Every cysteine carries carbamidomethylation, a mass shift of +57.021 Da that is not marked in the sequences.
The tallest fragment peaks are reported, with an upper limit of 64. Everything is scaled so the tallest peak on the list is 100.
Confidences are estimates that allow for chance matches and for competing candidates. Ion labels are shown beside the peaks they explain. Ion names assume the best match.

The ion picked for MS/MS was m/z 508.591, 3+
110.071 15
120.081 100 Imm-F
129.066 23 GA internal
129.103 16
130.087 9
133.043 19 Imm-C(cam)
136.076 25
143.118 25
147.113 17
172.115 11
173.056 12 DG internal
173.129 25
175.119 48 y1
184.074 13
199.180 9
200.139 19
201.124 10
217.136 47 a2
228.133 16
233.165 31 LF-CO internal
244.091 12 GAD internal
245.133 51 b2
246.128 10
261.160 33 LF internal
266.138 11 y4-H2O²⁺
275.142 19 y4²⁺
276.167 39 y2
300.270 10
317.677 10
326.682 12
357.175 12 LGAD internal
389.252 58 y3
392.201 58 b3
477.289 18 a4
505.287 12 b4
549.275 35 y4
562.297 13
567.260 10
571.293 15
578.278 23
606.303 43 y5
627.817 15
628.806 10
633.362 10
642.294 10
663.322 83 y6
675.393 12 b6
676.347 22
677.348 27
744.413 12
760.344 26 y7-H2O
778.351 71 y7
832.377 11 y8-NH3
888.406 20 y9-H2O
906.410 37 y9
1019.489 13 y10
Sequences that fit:
1) MLFLLGADGGCITR | fairly confident
Chemical formula: C66H110N18O19S2
Theoretical neutral mass: 1522.7636 Da
Intensity explained: 70%
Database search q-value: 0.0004
Measured neutral mass: 1522.751 Da
Order not shown by the fragments: M1-L2

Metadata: The study covers Homo sapiens and Mus musculus. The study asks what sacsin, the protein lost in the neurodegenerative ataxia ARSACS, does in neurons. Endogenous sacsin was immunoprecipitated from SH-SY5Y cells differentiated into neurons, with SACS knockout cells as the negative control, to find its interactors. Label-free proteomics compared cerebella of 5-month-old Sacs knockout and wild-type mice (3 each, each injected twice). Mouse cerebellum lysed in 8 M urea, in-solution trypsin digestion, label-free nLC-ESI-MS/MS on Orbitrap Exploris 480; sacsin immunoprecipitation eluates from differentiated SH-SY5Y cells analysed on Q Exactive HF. Sample conditions: strain: C57BL/6; material: cerebellum; genotype: Sacs knockout; extract: whole tissue lysate (8 M urea); method: Orbitrap Exploris 480. Protein cleavage by trypsin. The spectra were recorded with HCD fragmentation.